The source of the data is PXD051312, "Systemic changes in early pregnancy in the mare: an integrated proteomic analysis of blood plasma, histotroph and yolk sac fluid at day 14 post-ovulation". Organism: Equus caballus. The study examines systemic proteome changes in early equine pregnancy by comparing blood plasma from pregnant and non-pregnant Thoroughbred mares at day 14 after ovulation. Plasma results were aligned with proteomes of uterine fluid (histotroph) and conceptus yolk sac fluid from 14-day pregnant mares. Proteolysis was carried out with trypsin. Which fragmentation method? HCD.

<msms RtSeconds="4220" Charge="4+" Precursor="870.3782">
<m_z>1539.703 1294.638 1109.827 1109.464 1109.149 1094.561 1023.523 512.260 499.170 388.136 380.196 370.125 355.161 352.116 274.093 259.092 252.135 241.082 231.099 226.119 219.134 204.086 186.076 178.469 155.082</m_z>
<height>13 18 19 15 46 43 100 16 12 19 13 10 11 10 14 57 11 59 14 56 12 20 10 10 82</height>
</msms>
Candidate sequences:
  GPPQEEEEEEEEEEAAKEDAEAPGIRDHESL	weak, 60%
  none of these	weak, 40%
Neutral mass: 3477.484 Da
Assignments: 155.08 (b2+), 219.13 (y2+), 226.12 (internal-PQ), 231.10 (internal-EE-CO), 241.08 (internal-EE-H2O), 252.14 (b3+), 259.09 (internal-EE), 355.16 (internal-PQE), 370.13 (internal-EEE-H2O), 380.20 (b4+), 388.14 (internal-EEE), 512.26 (y9++), 1023.52 (y9+), 1094.56 (y10+), 1294.64 (y12+)